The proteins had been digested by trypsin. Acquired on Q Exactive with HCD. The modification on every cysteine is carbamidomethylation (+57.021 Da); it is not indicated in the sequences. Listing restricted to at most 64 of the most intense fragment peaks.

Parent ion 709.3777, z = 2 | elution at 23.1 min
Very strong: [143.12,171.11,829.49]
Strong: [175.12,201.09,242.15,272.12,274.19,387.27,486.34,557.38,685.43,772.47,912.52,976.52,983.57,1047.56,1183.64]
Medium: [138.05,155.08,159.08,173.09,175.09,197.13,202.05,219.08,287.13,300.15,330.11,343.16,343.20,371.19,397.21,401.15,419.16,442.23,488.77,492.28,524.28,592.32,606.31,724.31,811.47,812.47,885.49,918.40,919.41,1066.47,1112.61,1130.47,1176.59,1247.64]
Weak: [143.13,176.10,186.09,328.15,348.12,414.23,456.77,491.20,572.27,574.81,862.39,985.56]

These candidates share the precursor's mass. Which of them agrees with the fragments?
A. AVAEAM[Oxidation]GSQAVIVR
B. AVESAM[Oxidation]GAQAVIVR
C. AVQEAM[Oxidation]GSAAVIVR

AVAEAM[Oxidation]GSQAVIVR, listed as A. b and y ions that find a matching peak: 18 for A, 9 for B and 8 for C.

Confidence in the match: 99%
Interpreted peaks:
- 829.49: y8
- 171.11: b2
- 143.12: a2
- 912.52: y9-CH4SO
- 201.09: int. AE
- 387.27: y3
- 242.15: b3
- 175.12: y1
- 272.12: int. AEA
- 976.52: y9
- 1047.56: y10
- 685.43: y6
- 274.19: y2
- 557.38: y5
- 772.47: y7
- 1183.64: y12-CH4SO
- 486.34: y4
- 1112.61: y11-CH4SO
- 173.09: int. AE-CO
- 371.19: b4
- 1176.59: y11
- 1247.64: y12
- 287.13: int. SQA
- 419.16: int. AEAM[Oxidation]
- 219.08: int. AM[Oxidation]
- 442.23: b5
- 492.28: y10-CH4SO++
- 343.20: a4
- 300.15: int. VAE
- 488.77: y9++
- 524.28: y10++
- 812.47: y8-H2O isotope
- 811.47: y8-H2O
- 456.77: y9-CH4SO++